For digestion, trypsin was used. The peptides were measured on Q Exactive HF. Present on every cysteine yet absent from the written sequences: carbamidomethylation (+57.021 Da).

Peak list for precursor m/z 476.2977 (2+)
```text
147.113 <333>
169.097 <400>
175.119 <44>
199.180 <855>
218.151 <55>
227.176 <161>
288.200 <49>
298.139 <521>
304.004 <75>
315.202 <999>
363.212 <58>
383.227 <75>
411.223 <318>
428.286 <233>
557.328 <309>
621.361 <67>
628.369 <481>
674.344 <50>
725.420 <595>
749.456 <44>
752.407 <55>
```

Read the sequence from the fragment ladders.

The precursor m/z of 476.2977 at charge 2+ translates to a neutral mass of 950.581 Da.

Reading from the C-terminal end, the y series starts at water plus a proton (19.018):
y1 147.113: +128.095 = K
y2 218.151: +71.038 = A
y3 315.202: +97.051 = P
y4 428.286: +113.084 = L/I
y5 557.328: +129.042 = E
y6 628.369: +71.041 = A
y7 725.420: +97.051 = P
MH+ - last y ion: 226.17 = maybe L/I + L/I

These singly charged ions give only part of the sequence: [226.17 Da]PAELPAK. L stands for leucine or isoleucine, which have the same mass.

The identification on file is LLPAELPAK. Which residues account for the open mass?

The gap of 226.17 is LL, calculated 226.168.
Its calculated mass is 950.580 Da, and the precursor gives 950.581.

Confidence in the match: very strong
Matched peaks:
- 315.202: y3
- 199.180: a2
- 725.420: y7
- 298.139: int(PAE)
- 628.369: y6
- 169.097: int(PA)
- 147.113: y1
- 411.223: int(LPAE)
- 557.328: y5
- 428.286: y4
- 227.176: b2
- 363.212: y7^2
- 218.151: y2